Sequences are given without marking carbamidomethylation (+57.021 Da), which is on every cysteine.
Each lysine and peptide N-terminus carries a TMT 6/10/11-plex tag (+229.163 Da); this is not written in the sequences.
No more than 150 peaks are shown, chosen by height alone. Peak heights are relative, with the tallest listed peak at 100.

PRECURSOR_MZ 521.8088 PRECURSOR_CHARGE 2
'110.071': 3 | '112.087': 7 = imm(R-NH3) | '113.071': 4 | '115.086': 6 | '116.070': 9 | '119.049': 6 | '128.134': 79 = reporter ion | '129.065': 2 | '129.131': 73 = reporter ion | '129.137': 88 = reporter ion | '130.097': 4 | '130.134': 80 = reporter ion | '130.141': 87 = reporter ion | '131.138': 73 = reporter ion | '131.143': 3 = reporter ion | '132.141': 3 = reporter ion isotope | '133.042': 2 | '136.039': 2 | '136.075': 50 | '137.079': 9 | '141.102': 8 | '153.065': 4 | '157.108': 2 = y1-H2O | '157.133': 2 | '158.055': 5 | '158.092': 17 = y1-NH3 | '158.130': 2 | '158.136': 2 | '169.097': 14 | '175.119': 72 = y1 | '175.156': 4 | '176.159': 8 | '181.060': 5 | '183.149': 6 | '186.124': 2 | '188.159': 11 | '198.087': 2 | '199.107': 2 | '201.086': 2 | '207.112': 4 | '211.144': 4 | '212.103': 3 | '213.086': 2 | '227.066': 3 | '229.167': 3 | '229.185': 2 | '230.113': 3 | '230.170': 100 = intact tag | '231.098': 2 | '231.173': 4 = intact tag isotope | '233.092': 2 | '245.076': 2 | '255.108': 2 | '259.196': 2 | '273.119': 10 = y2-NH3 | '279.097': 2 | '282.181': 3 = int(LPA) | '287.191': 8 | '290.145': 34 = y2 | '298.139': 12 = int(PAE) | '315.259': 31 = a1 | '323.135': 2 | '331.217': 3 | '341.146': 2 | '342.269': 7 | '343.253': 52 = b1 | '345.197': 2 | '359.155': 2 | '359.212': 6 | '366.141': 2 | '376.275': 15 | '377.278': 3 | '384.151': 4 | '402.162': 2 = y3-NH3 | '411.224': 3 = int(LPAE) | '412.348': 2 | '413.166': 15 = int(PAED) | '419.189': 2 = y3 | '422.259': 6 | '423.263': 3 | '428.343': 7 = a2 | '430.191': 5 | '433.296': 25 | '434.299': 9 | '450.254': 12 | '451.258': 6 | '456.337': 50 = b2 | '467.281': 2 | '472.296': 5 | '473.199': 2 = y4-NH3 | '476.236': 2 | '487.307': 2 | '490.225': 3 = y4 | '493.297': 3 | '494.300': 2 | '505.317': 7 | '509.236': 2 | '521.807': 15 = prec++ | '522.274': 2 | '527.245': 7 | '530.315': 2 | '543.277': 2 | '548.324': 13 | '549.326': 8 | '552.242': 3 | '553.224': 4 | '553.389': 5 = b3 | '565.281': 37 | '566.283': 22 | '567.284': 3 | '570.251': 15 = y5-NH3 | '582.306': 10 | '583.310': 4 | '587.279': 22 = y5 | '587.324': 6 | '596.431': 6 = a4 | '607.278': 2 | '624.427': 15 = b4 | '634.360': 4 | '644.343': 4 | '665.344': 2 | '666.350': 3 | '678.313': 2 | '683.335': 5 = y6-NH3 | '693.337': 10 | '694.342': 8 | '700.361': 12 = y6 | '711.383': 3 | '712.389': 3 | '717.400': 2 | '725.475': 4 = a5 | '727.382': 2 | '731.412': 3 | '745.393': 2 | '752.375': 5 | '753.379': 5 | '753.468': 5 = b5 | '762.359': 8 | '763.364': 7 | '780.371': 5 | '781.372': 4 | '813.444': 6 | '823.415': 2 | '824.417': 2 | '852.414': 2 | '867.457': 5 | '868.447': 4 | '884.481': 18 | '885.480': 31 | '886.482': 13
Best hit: ILPAEDR
P(correct): 0.99
Competing matches: none
Elemental formula: C43[13C]4H80N11[15N]O14; Theoretical neutral mass: 1041.6021 Da; Precursor error: +0.9 ppm; Protein: PALM2-AKAP2 fusion protein (PALM2AKAP2, Q9Y2D5); Location: 874-880; Species: Homo sapiens; Observed mass: 1041.603 Da

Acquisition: Sampled organism(s): Homo sapiens. The enzyme used for digestion was trypsin. The data come from Q Exactive.